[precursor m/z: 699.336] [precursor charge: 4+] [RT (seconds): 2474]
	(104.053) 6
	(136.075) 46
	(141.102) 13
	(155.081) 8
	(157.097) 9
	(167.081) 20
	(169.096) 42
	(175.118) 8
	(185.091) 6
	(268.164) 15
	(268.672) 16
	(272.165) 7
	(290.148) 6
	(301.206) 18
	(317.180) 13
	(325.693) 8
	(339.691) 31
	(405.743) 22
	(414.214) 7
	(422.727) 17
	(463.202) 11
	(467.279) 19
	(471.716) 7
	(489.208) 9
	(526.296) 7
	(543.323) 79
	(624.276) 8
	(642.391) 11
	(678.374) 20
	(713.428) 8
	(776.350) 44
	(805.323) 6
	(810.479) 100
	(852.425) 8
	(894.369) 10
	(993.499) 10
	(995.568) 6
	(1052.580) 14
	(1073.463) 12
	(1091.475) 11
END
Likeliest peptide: (+229.16)-APS(+79.97)PNPSMPGYGGGYGGGAPAVPAISR
Assignment confidence: 0.90
Theoretical neutral mass: 2793.3149 Da
Share of listed intensity explained: 82%
Bond coverage: 10 of 26
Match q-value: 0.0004
From protein: Annexin (anxa11a, B8A4V2)
Residues: 183-209
Stretches of unproven order: P2-N5, P6-M8, P9-Y15, G17-A19, P23-S26
Assigned peaks:
  104.053 immonium M
  136.075 immonium Y
  141.102 AP-28 internal
  155.081 PG internal
  157.097 PS-28 internal
  167.081 PS-18 internal
  169.096 AP internal
  175.118 y1
  185.091 PS internal
  268.164 PAV internal
  272.165 y5^2
  301.206 b1
  405.743 y8^2
  467.279 b3-98
  489.208 PGYGGG internal
  526.296 y5-17
  543.323 y5
  624.276 PNPSMP internal
  642.391 y6
  678.374 b5-98
  713.428 y7
  776.350 b5
  810.479 y8
  852.425 y19^2
  993.499 b8-98
  995.568 y11
  1052.580 y12
  1073.463 b8-18
  1091.475 b8

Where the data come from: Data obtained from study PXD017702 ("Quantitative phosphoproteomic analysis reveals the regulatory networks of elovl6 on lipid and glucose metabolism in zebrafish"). The sample under study is from Danio rerio. Sample conditions: material: liver; extract: IMAC phosphopeptide enrichment; tmt mix: wild type and elovl6 knockout livers. Peptides were generated by digestion with trypsin. Setup: Q Exactive Plus, HCD.